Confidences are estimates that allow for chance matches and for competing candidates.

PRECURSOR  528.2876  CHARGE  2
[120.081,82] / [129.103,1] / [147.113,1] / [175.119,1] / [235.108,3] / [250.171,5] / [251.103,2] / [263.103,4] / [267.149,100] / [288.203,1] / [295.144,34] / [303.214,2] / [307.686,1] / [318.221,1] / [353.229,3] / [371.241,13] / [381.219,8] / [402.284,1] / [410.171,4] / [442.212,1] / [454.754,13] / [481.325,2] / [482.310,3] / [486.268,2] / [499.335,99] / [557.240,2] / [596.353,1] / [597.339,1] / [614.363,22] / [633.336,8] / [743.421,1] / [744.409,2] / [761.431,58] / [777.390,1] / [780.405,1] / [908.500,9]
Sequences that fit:
1) FFFDPVRK | 0.99
Modifications: none
Elemental formula: C53H74N12O11
Calculated monoisotopic mass: 1054.5600 Da
Precursor error: +0.6 ppm
Matched intensity: 94%
Backbone bonds with an ion: 7 of 7
Peak annotations: 147.113: y1 | 303.214: y2 | 402.284: y3 | 499.335: y4 | 250.171: y4^2 | 614.363: y5 | 307.686: y5^2 | 761.431: y6 | 381.219: y6^2 | 908.500: y7 | 454.754: y7^2 | 295.144: b2 | 442.212: b3 | 557.240: b4 | 129.103: y1-H2O | 481.325: y4-H2O | 482.310: y4-NH3 | 596.353: y5-H2O | 597.339: y5-NH3 | 743.421: y6-H2O | 744.409: y6-NH3 | 267.149: a2 | 235.108: int FD-CO | 263.103: int FD | 353.229: int PVR | 410.171: int FFD | 120.081: Imm-F

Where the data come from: MS/MS fragmentation: HCD. These are synthetic peptides, not a digest.